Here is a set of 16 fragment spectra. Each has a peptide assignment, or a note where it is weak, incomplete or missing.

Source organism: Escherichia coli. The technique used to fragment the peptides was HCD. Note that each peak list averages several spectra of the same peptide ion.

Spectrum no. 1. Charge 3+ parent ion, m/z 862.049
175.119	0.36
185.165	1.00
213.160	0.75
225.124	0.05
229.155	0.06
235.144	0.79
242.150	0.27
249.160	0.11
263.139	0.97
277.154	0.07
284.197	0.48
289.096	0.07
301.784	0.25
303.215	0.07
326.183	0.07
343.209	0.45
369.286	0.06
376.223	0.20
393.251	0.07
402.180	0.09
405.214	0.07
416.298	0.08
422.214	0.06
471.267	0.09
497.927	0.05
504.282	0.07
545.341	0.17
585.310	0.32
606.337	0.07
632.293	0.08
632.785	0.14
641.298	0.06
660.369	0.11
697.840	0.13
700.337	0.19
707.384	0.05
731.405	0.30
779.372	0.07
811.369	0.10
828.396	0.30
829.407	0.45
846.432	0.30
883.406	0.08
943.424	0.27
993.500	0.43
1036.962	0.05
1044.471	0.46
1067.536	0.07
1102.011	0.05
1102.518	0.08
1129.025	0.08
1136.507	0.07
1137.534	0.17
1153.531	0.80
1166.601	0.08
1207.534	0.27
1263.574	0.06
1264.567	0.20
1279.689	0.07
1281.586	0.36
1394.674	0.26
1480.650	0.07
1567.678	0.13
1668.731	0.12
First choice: LVAMGGIGH(ph)TSC(cam)LYTDQDNQPAR
Match confidence: confident, 99%
Matched intensity: 41%; Bond coverage: 14 of 22; Organism: Escherichia coli
Fragment assignments: 175.119: y1, 185.165: a2, 213.160: b2, 249.160: int LY-CO, 277.154: int LY, 284.197: b3, 326.183: y3-NH3, 343.209: y3, 471.267: y4, 585.310: y5, 700.337: y6, 811.369: y7-NH3, 828.396: y7, 943.424: y8, 1044.471: y9, 1207.534: y10, 1480.650: y12, 1567.678: y13, 1668.731: y14

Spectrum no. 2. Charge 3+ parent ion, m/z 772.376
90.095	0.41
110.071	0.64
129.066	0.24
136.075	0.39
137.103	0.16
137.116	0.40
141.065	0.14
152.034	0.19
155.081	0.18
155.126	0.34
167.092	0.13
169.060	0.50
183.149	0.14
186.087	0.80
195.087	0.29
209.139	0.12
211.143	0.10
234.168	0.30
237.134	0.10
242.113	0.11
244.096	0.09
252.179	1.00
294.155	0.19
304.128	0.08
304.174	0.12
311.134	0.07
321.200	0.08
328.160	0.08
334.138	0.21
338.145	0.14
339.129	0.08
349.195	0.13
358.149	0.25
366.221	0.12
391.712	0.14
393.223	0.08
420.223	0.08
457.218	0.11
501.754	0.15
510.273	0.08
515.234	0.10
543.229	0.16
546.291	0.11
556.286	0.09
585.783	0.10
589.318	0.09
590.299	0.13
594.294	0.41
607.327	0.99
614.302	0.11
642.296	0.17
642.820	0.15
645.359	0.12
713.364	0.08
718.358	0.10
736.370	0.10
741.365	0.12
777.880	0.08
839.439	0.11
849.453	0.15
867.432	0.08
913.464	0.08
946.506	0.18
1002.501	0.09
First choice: GQYGHVVID(cam)M(cam)YPLEPGSNPK
Match confidence: doubtful, 20%
Lower-ranked matches: GQYGHVVIDM(cam)YPLE(cam)PGSNPK (doubtful, 20%); GQYGHVVIDM(cam)YPLEPGSNPK(cam) (doubtful, 15%)
Fragment assignments, taking the likeliest candidate: 110.071: immonium H, 136.075: immonium Y, 169.060: b2-NH3, 186.087: b2, 242.113: int PGS, 294.155: int GHV, 358.149: int YGH, 393.223: int GHVV, 457.218: int YGHV, 515.234: a5, 543.229: b5, 614.302: a6, 642.296: b6, 713.364: a7, 741.365: b7, 946.506: y16-H2O^2

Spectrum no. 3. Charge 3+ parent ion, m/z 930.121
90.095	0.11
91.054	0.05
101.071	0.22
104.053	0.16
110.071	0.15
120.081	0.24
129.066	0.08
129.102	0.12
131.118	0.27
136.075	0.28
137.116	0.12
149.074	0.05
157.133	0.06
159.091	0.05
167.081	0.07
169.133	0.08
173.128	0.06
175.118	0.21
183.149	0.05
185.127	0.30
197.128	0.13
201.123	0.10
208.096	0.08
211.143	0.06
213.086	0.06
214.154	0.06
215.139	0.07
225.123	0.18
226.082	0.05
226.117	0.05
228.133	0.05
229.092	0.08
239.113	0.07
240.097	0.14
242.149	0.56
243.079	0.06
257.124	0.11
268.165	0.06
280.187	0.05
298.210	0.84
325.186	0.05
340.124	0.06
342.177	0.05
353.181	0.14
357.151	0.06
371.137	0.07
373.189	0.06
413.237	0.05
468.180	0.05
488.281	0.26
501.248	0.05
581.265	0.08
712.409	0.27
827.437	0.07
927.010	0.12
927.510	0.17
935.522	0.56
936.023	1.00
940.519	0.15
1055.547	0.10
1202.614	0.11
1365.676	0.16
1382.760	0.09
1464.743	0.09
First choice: LQMQQLQQNN(deam)IVYFDLDK(deam)YDIR(cit)
Match confidence: doubtful, 15%
Lower-ranked matches: LQMQQLQQN(deam)NIVYFDLDK(deam)YDIR(cit) (doubtful, 10%); LQMQQ(deam)LQQNNIVYFDLDK(deam)YDIR(cit) (doubtful, 10%); LQMQQLQ(deam)QNNIVYFDLDK(deam)YDIR(cit) (doubtful, 5%)
Fragment assignments, taking the likeliest candidate: 101.071: immonium Q, 104.053: immonium M, 120.081: immonium F, 136.075: immonium Y, 214.154: a2, 225.123: b2-NH3, 242.149: b2, 373.189: b3, 501.248: b4

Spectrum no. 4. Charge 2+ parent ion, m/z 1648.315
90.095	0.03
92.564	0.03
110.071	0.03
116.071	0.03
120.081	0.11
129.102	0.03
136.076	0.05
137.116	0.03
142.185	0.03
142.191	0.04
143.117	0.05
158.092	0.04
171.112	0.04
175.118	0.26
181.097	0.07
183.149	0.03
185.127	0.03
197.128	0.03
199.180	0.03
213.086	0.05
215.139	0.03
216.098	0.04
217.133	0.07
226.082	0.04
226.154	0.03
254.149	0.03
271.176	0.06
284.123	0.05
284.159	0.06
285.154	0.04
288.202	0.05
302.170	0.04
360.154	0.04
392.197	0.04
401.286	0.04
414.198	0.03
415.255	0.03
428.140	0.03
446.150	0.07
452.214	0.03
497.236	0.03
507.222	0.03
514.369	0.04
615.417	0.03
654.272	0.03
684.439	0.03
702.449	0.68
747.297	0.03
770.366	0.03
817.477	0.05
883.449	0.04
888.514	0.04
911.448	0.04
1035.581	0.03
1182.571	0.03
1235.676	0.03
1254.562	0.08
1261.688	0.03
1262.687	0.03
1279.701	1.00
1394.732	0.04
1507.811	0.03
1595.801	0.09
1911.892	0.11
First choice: GINESDMVLM(cam)PDASTAVIDPFFADSTLIIR
Match confidence: fairly confident, 95%
Matched intensity: 72%; Bond coverage: 16 of 29; Organism: Escherichia coli
Fragment assignments: 120.081: immonium F, 143.117: a2, 158.092: y1-NH3, 171.112: b2, 175.118: y1, 197.128: int TL-H2O, 213.086: int PD, 215.139: int TL, 271.176: y2-NH3, 284.123: int PDA, 284.159: int STL-H2O, 285.154: b3, 288.202: y2, 302.170: int STL, 360.154: int DPF, 392.197: int PFF, 401.286: y3, 414.198: b4, 415.255: int STLI, 446.150: int NESD, 507.222: int DPFF, 514.369: y4, 615.417: y5, 684.439: y6-H2O, 702.449: y6, 747.297: b7, 817.477: y7, 888.514: y8, 1035.581: y9, 1261.688: y11-H2O, 1262.687: y11-NH3, 1279.701: y11, 1394.732: y12, 1507.811: y13

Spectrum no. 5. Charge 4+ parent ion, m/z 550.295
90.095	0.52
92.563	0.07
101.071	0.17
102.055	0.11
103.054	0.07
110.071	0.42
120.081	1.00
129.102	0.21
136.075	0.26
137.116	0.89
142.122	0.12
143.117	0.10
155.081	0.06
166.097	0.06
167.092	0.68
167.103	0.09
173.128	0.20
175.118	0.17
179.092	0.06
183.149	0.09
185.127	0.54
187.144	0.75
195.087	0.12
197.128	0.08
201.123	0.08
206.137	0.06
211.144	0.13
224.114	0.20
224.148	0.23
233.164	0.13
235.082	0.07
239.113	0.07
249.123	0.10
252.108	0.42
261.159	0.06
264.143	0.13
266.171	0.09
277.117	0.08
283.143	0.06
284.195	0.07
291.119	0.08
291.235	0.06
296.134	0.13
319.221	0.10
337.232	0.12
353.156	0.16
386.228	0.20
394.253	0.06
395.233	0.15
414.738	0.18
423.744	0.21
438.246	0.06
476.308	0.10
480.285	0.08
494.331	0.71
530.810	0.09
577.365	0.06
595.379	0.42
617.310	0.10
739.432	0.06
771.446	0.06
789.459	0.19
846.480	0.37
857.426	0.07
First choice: (cam)-SKIFEDNSLTIGH(cam)TPLVR(cam)
Match confidence: doubtful, 15%
Lower-ranked matches: SK(cam)IFEDNSLTIGH(cam)TPLVR(cam) (doubtful, 15%)
Fragment assignments, taking the likeliest candidate: 102.055: immonium E, 110.071: immonium H, 120.081: immonium F, 386.228: b3, 438.246: y7-H2O^2

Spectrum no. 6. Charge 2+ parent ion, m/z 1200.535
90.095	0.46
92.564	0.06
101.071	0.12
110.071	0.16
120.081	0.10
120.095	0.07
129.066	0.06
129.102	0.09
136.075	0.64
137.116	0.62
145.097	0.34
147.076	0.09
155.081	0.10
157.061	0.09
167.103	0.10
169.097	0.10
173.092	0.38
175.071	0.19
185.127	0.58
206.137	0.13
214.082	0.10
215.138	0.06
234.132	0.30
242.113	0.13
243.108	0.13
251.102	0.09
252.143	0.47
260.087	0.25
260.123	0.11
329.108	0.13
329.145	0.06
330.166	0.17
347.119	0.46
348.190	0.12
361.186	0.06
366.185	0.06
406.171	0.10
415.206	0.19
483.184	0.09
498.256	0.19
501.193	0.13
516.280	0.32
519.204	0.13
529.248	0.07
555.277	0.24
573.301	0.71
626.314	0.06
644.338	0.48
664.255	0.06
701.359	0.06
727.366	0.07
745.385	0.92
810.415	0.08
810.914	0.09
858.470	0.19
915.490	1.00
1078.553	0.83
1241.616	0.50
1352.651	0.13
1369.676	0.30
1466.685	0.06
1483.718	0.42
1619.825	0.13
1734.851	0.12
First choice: TASSGDYNK(deam)N(deam)Q(deam)YYGITAGPAYR
Match confidence: doubtful, 10%
Lower-ranked matches: TASSGDYN(deam)K(deam)N(deam)QYYGITAGPAYR (doubtful, 10%); TASSGDYN(deam)K(deam)NQ(deam)YYGITAGPAYR (doubtful, 10%); TASSGDYN(deam)K(deam)NQYYGITAGPAYR(cit) (doubtful, 10%)
Fragment assignments, taking the likeliest candidate: 136.075: immonium Y, 145.097: a2, 155.081: b2-H2O, 173.092: b2, 242.113: b3-H2O, 260.123: b3, 329.145: b4-H2O, 501.193: b6-H2O, 519.204: b6, 664.255: b7-H2O

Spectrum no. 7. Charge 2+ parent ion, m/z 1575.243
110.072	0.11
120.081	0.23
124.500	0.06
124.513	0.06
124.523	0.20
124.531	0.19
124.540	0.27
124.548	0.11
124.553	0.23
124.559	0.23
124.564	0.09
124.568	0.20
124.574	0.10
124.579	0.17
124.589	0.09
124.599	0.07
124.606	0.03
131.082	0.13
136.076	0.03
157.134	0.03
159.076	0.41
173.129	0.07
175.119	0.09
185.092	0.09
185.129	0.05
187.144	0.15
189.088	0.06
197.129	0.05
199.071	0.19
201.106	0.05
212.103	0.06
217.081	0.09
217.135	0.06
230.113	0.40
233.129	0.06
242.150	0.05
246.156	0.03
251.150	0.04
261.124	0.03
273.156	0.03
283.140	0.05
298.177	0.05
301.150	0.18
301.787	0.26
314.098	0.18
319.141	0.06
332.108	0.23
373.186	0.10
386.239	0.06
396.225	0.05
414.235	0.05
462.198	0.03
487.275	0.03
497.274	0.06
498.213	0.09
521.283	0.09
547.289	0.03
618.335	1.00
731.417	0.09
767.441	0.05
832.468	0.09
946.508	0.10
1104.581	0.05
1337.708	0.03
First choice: TGAALTLDGATFSSETT(ph)LNNGTNTIPFQAR
Match confidence: tentative, 45%
Lower-ranked matches: TGAALTLDGATFSSET(ph)TLNNGTNTIPFQAR (doubtful, 25%); TGAALTLDGATFSS(ph)ETTLNNGTNTIPFQAR (doubtful, 5%)
Fragment assignments, taking the likeliest candidate: 120.081: immonium F, 131.082: a2, 157.134: int AL-CO, 159.076: b2, 175.119: y1, 185.129: int AL, 189.088: int SE-CO, 199.071: int SE-H2O, 212.103: b3-H2O, 217.081: int SE, 230.113: b3, 246.156: y2, 273.156: a4, 283.140: b4-H2O, 301.150: b4, 373.186: int PFQ, 386.239: a5, 396.225: b5-H2O, 414.235: b5, 497.274: b6-H2O, 521.283: y4, 618.335: y5, 731.417: y6, 832.468: y7, 946.508: y8, 1104.581: y10

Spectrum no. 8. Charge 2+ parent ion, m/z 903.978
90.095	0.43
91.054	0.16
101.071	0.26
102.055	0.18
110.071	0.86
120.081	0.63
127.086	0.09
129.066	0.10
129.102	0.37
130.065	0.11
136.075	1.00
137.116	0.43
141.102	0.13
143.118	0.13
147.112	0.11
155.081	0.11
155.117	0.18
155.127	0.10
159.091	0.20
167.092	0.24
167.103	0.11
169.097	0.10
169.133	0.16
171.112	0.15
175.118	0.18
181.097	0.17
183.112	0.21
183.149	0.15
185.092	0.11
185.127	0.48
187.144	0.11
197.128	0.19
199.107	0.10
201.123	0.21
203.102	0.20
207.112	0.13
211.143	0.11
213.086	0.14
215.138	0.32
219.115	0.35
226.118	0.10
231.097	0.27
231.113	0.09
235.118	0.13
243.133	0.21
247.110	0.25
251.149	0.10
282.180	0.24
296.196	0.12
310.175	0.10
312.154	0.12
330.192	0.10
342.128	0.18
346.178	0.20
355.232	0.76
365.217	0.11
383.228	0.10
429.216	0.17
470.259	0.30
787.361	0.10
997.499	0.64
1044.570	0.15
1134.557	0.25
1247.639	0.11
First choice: M(ox)VVTLIHPIAMDDGLR(+10)
Match confidence: confident, 99%
Matched intensity: 35%; Bond coverage: 9 of 15
Fragment assignments: 110.071: immonium H, 183.112: b2-CH4SO, 185.127: y1, 219.115: a2, 247.110: b2, 282.180: b3-CH4SO, 346.178: b3, 355.232: y3, 383.228: b4-CH4SO, 429.216: b4-H2O, 470.259: y4, 787.361: y7, 997.499: y9, 1134.557: y10, 1247.639: y11

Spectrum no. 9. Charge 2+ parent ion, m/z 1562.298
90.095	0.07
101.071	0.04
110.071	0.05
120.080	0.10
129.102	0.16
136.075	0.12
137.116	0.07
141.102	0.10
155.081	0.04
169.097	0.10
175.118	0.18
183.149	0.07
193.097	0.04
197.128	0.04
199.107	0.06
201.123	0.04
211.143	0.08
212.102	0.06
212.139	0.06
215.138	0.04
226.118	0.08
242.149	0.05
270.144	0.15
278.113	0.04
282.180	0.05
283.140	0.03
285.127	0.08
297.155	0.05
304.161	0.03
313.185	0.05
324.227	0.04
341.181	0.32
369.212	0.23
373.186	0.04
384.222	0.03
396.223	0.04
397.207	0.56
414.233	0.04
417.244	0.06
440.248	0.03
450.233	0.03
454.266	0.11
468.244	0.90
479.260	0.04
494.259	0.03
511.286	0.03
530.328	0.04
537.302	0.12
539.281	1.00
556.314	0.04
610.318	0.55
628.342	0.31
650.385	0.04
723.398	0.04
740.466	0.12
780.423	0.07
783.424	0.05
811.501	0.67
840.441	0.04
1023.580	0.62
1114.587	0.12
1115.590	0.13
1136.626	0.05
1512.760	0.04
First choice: AGDIAAAIGLK(ac)DVTTGDTLC(cam)DPDAPIILER
Match confidence: fairly confident, 90%
Matched intensity: 30%; Bond coverage: 8 of 29; Organism: Escherichia coli
Fragment assignments: 101.071: a2, 175.118: y1, 242.149: int AIG, 282.180: int API, 304.161: y2, 313.185: int AAIG, 324.227: int PII, 397.207: int DAPI, 417.244: y3, 494.259: int PDAPI, 530.328: y4, 740.466: y6, 811.501: y7, 1023.580: b11, 1512.760: y13

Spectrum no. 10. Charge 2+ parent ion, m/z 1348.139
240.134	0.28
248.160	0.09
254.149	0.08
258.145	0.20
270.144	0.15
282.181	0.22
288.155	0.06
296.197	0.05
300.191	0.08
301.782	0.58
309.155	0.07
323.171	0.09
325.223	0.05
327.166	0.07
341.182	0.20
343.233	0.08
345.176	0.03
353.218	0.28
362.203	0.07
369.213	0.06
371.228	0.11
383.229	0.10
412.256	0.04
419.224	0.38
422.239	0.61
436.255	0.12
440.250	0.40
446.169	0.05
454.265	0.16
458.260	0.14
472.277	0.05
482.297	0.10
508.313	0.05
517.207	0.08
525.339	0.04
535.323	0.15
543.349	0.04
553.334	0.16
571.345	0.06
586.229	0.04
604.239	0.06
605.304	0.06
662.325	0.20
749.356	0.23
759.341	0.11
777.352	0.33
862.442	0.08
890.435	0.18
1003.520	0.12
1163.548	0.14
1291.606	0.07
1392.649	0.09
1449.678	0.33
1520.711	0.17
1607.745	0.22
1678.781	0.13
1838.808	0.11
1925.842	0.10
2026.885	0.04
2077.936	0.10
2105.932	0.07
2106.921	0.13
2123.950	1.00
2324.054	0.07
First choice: VASISLPTSC(cam)ASAGTQC(mal)LISGWGNTK
Match confidence: fairly confident, 90%
Matched intensity: 35%; Bond coverage: 11 of 25
Fragment assignments: 240.134: b3-H2O, 248.160: y2, 258.145: b3, 270.144: int SIS-H2O, 288.155: int SIS, 343.233: a4, 345.176: y3-NH3, 353.218: b4-H2O, 362.203: y3, 371.228: b4, 419.224: y4, 440.250: b5-H2O, 446.169: int PTSC(cam), 458.260: b5, 517.207: int PTSC(cam)A, 543.349: a6, 553.334: b6-H2O, 571.345: b6, 604.239: int PTSC(cam)AS, 605.304: y5, 662.325: y6, 749.356: y7, 862.442: y8, 2106.921: y20-H2O

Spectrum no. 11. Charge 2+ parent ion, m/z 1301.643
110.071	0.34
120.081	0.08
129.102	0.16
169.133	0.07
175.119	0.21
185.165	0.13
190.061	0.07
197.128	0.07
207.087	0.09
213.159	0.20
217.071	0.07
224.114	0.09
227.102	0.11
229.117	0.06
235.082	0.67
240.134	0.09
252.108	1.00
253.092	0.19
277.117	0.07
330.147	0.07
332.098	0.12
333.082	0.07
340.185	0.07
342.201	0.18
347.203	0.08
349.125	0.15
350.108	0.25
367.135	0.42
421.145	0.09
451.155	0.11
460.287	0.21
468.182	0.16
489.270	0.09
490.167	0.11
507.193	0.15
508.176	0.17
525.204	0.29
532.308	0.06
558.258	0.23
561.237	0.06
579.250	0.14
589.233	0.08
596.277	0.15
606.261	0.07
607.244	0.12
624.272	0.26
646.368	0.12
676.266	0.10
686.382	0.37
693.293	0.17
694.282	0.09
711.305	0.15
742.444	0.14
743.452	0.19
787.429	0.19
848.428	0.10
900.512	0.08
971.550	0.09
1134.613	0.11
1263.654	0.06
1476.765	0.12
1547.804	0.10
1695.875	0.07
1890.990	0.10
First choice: NHDTGVSPVF(deam)AGGVEYAITPEIATR
Match confidence: confident, 99%
Matched intensity: 72%; Bond coverage: 18 of 24; Organism: Escherichia coli
Fragment assignments: 110.071: immonium H, 120.081: immonium F, 169.133: int PV-CO, 175.119: y1, 197.128: int PV, 224.114: a2, 227.102: int PE, 229.117: int VE, 235.082: b2-NH3, 252.108: b2, 253.092: int HD, 277.117: int F(deam)AG, 340.185: int PEI, 347.203: y3, 349.125: b3-H2O, 350.108: b3-NH3, 367.135: b3, 451.155: b4-NH3, 460.287: y4, 468.182: b4, 507.193: b5-H2O, 508.176: b5-NH3, 525.204: b5, 596.277: a6, 606.261: b6-H2O, 607.244: b6-NH3, 624.272: b6, 686.382: y6, 693.293: b7-H2O, 694.282: b7-NH3, 711.305: b7, 787.429: y7, 848.428: y16^2, 900.512: y8, 971.550: y9, 1134.613: y10, 1263.654: y11, 1476.765: y14, 1547.804: y15

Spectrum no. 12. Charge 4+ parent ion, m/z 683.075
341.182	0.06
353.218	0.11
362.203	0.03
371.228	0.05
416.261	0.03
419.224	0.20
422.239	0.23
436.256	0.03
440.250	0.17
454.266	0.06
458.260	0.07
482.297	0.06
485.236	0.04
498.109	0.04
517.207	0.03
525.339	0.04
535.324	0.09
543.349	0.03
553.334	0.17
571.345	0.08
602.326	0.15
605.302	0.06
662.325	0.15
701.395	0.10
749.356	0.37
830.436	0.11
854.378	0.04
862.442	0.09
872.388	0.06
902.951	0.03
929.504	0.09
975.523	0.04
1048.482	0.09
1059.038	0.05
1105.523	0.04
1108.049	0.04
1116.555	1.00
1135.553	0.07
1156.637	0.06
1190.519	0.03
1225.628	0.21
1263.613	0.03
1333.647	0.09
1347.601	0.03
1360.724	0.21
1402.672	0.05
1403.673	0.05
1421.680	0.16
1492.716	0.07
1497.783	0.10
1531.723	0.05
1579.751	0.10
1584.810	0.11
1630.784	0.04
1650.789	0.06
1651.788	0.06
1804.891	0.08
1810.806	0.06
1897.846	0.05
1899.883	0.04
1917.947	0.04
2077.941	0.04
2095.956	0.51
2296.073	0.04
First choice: VATVSLPRSCAAAGT(ph)EC(cam)LISGWGNTK
Match confidence: fairly confident, 90%
Lower-ranked matches: VATVSLPRS(ph)CAAAGTEC(cam)LISGWGNTK (doubtful, 10%)
Matched intensity: 26%; Bond coverage: 11 of 25
Fragment assignments, taking the likeliest candidate: 353.218: b4-H2O, 362.203: y3, 371.228: b4, 419.224: y4, 440.250: b5-H2O, 458.260: b5, 543.349: a6, 553.334: b6-H2O, 571.345: b6, 605.302: y5, 662.325: y6, 749.356: y7, 862.442: y8, 975.523: y9, 1135.553: y10

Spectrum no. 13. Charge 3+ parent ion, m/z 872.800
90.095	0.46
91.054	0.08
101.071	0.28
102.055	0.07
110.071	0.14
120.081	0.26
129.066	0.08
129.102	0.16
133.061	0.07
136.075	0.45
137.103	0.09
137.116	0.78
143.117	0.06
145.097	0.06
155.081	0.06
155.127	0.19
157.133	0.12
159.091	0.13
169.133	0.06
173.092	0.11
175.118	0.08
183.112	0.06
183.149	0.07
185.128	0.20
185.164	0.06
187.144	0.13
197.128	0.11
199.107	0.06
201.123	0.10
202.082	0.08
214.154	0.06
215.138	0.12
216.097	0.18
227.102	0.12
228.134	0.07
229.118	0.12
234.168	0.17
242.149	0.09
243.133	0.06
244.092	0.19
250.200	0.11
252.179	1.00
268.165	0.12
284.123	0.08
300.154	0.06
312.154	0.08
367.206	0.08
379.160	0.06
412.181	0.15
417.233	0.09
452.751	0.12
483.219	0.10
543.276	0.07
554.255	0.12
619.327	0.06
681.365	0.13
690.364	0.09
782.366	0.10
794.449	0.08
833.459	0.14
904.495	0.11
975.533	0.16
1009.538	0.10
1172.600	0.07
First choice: ATLK(+8)PEGQAALDQLYSQLSNLDPK(+8)
Match confidence: fairly confident, 90%
Matched intensity: 54%; Bond coverage: 11 of 23; Organism: Escherichia coli
Fragment assignments: 101.071: immonium Q, 102.055: immonium E, 136.075: immonium Y, 137.116: y1-H2O, 145.097: a2, 155.081: b2-H2O, 155.127: y1, 173.092: b2, 234.168: y2-H2O, 252.179: y2, 268.165: b3-H2O, 284.123: int PEG, 300.154: int ALD, 367.206: y3, 379.160: int YSQ, 412.181: int PEGQ, 417.233: b8^2, 452.751: b9^2, 483.219: int PEGQA, 554.255: int PEGQAA, 681.365: y6, 794.449: y7, 833.459: b8, 904.495: b9, 975.533: b10, 1009.538: y9, 1172.600: y10

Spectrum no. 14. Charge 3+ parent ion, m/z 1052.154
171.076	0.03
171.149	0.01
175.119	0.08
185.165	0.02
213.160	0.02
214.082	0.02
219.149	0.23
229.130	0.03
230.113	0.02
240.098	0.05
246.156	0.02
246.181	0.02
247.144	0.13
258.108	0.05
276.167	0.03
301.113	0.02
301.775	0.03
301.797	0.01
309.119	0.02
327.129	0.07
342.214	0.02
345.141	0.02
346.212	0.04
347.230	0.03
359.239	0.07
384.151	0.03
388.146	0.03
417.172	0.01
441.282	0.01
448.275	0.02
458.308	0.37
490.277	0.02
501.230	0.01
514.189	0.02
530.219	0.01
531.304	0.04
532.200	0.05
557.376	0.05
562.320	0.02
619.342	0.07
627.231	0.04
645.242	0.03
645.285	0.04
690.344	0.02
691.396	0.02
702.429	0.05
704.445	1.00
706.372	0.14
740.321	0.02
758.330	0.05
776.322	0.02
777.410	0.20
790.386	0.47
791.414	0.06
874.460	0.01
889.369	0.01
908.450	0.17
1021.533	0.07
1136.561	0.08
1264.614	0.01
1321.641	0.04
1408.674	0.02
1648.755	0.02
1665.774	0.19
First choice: AVLMMFFPQLAMAAGS(ph)SGQDLMASGNTTVK
Match confidence: leaning, 80%
Lower-ranked matches: AVLMMFFPQLAMAAGSS(ph)GQDLMASGNTTVK (doubtful, 10%)
Organism: Escherichia coli
Fragment assignments, taking the likeliest candidate: 246.181: y2, 347.230: y3, 448.275: y4, 562.320: y5, 619.342: y6, 706.372: y7, 777.410: y8, 908.450: y9, 1021.533: y10, 1136.561: y11, 1264.614: y12, 1321.641: y13, 1408.674: y14

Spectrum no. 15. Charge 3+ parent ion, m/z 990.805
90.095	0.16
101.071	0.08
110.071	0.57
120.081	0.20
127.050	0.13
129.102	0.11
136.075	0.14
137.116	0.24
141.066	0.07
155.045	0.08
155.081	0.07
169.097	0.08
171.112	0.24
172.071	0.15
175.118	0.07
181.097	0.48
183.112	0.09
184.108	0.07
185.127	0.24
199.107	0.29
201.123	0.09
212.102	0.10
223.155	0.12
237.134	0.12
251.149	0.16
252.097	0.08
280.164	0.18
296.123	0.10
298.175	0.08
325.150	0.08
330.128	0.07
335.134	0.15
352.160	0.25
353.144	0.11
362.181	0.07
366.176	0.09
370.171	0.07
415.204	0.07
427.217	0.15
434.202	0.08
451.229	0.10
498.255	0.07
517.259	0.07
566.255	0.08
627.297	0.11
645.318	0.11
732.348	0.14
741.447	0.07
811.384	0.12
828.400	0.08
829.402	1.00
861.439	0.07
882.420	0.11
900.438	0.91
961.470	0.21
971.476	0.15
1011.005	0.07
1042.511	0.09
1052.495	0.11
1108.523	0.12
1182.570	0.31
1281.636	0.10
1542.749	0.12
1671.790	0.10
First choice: GNPTVEAEVHLEGGFVGM(cam)AAAPSGASTGSR(cam)
Match confidence: tentative, 40%
Lower-ranked matches: GNPTVEAEVH(cam)LEGGFVGMAAAPSGASTGSR(cam) (doubtful, 15%)
Fragment assignments, taking the likeliest candidate: 110.071: immonium H, 120.081: immonium F, 155.045: b2-NH3, 172.071: b2, 252.097: b3-NH3, 352.160: b4-H2O, 353.144: b4-NH3, 370.171: b4, 451.229: b5-H2O

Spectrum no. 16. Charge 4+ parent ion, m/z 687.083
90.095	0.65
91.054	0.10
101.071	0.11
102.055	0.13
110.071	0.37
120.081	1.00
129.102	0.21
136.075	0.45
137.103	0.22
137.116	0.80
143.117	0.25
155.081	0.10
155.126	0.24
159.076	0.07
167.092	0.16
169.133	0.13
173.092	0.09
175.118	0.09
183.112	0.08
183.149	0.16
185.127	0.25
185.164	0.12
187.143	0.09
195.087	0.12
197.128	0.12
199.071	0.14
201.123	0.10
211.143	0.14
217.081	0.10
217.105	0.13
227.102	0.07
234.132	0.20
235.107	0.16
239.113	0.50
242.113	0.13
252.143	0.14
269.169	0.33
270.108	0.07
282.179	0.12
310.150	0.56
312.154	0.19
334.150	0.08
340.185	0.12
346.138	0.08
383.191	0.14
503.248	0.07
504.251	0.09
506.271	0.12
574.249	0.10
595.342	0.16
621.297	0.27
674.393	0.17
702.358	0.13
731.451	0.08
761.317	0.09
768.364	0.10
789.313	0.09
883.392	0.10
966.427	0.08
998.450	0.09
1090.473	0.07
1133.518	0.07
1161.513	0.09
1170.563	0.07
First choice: THAPVDFDTAVASTITSH(cam)DAGY(cam)INK
Match confidence: leaning, 75%
Lower-ranked matches: THAPVDFDTAVASTITSHD(cam)AGY(cam)INK (doubtful, 10%)
Organism: Escherichia coli
Fragment assignments, taking the likeliest candidate: 110.071: immonium H, 120.081: immonium F, 129.102: y1-H2O, 136.075: immonium Y, 239.113: b2, 310.150: b3, 312.154: int PVD, 383.191: int APVD, 506.271: b5, 574.249: int PVDFD, 621.297: b6, 768.364: b7, 883.392: b8, 966.427: b9-H2O